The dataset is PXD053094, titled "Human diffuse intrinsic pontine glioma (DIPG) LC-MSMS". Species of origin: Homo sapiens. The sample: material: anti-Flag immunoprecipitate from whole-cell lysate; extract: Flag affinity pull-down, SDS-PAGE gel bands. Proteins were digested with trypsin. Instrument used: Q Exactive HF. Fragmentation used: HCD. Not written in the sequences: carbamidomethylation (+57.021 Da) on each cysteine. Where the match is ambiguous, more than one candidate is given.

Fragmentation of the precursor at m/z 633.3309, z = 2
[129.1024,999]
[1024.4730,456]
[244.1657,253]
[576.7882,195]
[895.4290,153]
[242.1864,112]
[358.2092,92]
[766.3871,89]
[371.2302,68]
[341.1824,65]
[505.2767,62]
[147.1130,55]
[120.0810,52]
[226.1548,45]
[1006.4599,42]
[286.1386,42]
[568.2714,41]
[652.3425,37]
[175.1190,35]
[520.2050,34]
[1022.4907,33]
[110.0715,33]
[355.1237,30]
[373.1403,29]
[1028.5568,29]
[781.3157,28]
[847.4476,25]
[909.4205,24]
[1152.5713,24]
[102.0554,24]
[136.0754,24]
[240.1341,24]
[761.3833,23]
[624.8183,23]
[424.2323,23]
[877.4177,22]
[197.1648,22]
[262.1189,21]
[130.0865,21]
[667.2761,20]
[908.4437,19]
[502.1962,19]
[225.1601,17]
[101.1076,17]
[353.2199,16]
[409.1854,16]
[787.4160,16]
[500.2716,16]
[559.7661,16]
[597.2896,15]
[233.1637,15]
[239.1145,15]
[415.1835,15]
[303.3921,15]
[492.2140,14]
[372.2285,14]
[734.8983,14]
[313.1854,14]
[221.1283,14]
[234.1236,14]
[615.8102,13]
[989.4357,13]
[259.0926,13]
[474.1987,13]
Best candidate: LKEENFFNPK
Posterior probability: 99%
Molecular formula: C59H88N14O17
Theoretical neutral mass: 1264.6452 Da
Mass error: +1.6 ppm
Explained intensity: 84%
Source protein: Insulin-like growth factor 2 mRNA-binding protein 2 (IGF2BP2, Q9Y6M1)
Location: 496-505
Neutral mass: 1264.647 Da
Residues the ladder does not order: none
Annotated peaks:
101.1076: immonium K
102.0554: immonium E
120.0810: immonium F
129.1024: y1-H2O
130.0865: y1-NH3
147.1130: y1
225.1601: b2-NH3
226.1548: y2-H2O
234.1236: int(NF-CO)
242.1864: b2
244.1657: y2
259.0926: int(EE)
262.1189: int(NF)
341.1824: y3-NH3
353.2199: b3-H2O
358.2092: y3
371.2302: b3
409.1854: int(NFF)
500.2716: b4
505.2767: y4
520.2050: int(EENF)
568.2714: y9-NH3(2+)
576.7882: y9(2+)
597.2896: b5-NH3
624.8183: precursor-NH3(2+)
652.3425: y5
761.3833: b6
766.3871: y6
877.4177: y7-H2O
895.4290: y7
908.4437: b7
1006.4599: y8-H2O
1022.4907: b8
1024.4730: y8
1152.5713: y9